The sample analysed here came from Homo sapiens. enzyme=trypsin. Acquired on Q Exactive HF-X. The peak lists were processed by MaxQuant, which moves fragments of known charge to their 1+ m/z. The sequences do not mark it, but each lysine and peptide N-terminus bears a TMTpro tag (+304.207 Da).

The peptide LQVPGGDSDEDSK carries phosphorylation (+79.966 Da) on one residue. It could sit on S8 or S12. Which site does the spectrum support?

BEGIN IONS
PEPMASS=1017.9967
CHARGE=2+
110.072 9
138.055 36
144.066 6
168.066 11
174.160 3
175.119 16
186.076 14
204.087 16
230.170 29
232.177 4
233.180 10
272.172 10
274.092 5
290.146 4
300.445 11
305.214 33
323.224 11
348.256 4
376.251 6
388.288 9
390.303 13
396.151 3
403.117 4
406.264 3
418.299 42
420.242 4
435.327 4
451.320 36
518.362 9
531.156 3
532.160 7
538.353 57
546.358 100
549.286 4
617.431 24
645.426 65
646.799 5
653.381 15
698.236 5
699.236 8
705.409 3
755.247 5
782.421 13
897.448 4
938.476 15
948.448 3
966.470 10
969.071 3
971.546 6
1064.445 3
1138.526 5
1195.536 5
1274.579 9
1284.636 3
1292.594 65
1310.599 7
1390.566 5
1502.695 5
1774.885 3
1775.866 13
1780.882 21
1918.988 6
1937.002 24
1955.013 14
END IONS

For y2 at 538.353, y3 at 653.381 and y4 at 782.421, S8 gives a match and placement on S12 gives none. It is on S8, making the peptide LQVPGGDS[Phospho]DEDSK.

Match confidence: almost certain, 99%
Interpreted peaks:
cleaved tag: 305.214
a1: 390.303
b1: 418.299
y1: 451.320
a2: 518.362
y2: 538.353
b2: 546.358
a3: 617.431
b3: 645.426
y10-H3PO4++: 646.799
y3: 653.381
y4: 782.421
y5: 897.448
y6-H3PO4: 966.470
b7: 971.546
y6: 1064.445
y9-H3PO4: 1195.536
b10-H3PO4: 1284.636
y10-H3PO4: 1292.594
y10: 1390.566